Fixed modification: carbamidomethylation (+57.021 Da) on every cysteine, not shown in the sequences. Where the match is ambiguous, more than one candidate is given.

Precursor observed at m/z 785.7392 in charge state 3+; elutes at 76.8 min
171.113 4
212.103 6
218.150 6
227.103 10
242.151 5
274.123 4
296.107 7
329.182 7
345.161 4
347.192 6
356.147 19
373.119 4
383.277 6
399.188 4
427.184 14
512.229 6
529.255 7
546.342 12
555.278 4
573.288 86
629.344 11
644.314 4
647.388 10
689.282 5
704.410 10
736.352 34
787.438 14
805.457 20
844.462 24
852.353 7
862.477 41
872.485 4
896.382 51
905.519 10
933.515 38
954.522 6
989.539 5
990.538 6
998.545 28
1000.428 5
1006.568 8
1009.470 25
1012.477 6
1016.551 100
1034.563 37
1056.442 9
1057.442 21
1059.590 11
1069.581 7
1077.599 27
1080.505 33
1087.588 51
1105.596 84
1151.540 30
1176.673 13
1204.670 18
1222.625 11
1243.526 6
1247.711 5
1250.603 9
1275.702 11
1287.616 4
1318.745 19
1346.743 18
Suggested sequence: RIIYTGTGATAVAAICYPEEAK [confident, 99%]
Mods: only the fixed ones; Monoisotopic mass: 2354.1940 Da; Error: +0.7 ppm; Cleavages seen: 17 of 21; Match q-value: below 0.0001; Neutral mass: 2354.196 Da; Residues the ladder does not order: R1-I3, P18-E19, A21-K22
Peak assignments:
171.113 4 internal-AV
212.103 6 unknown
218.150 6 y2
227.103 10 internal-PE
242.151 5 internal-AVA
274.123 4 internal-IC
296.107 7 unknown
329.182 7 y3-H2O
345.161 4 internal-AIC
347.192 6 y3
356.147 19 internal-PEE
373.119 4 unknown
383.277 6 b3
399.188 4 unknown
427.184 14 internal-PEEA
512.229 6 unknown
529.255 7 unknown
546.342 12 b4
555.278 4 y5-H2O
573.288 86 y5
629.344 11 unknown
644.314 4 unknown
647.388 10 b5
689.282 5 unknown
704.410 10 b6
736.352 34 y6
787.438 14 unknown
805.457 20 b7
844.462 24 b8-H2O
852.353 7 unknown
862.477 41 b8
872.485 4 unknown
896.382 51 y7
905.519 10 a9
933.515 38 b9
954.522 6 unknown
989.539 5 unknown
990.538 6 unknown
998.545 28 unknown
1000.428 5 unknown
1006.568 8 a10
1009.470 25 y8
1012.477 6 unknown
1016.551 100 b10-H2O
1034.563 37 b10
1056.442 9 unknown
1057.442 21 unknown
1059.590 11 unknown
1069.581 7 unknown
1077.599 27 a11
1080.505 33 y9
1087.588 51 b11-H2O
1105.596 84 b11
1151.540 30 y10
1176.673 13 a12
1204.670 18 b12
1222.625 11 unknown
1243.526 6 unknown
1247.711 5 a13
1250.603 9 y11
1275.702 11 b13
1287.616 4 unknown
1318.745 19 a14
1346.743 18 b14

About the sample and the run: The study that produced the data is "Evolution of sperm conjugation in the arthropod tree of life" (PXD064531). Conditions of this sample: organism: Cuerna striata; material: spermatostyles (pooled from several males); extract: SDS-PAGE gel slice, in-gel tryptic digest; fraction: gel slice 4. Proteins were proteolysed with trypsin. The spectra were recorded on Orbitrap Fusion Lumos.